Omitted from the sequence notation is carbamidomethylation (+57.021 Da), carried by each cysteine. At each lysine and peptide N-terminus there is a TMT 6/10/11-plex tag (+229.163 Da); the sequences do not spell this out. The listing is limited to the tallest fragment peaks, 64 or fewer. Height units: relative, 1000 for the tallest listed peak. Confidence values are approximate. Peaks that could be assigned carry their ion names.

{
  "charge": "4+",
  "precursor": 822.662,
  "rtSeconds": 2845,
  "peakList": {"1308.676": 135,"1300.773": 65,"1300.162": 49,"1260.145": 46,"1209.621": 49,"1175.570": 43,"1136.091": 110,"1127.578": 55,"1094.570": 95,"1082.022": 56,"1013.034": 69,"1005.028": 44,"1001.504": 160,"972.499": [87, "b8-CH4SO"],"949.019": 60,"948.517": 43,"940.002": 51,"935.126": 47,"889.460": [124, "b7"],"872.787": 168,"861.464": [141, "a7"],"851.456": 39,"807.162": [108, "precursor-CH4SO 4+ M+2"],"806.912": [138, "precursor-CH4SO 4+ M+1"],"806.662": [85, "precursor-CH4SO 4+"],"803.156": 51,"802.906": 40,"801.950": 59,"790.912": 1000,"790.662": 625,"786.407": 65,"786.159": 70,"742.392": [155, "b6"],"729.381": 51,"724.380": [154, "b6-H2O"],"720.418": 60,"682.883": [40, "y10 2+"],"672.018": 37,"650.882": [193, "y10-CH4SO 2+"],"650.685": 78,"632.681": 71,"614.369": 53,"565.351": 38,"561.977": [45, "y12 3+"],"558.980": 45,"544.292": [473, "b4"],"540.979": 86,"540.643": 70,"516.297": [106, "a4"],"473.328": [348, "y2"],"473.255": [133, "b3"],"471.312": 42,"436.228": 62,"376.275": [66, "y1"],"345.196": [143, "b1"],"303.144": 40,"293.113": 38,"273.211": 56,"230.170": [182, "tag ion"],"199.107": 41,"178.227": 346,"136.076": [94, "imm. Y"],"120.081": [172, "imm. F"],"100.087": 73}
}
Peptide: DAGAPTFM(ox)YEFEYRPSFVSAM(ox)RPK [90%]
Modifications: oxidation on M8 and oxidation on M21; Formula: C144[13C]8H225N33[15N]2O42S2; Calculated monoisotopic mass: 3286.6197 Da; Share of listed intensity explained: 39%; Cleavages seen: 9 of 23; Order not shown by the fragments: A2-G3, P5-T6, M8-E12, Y13-R14, P15-R22

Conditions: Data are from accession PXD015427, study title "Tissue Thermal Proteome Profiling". Biological source: Rattus norvegicus. enzyme=trypsin. Spectra were acquired by HCD fragmentation; the instrument was Q Exactive.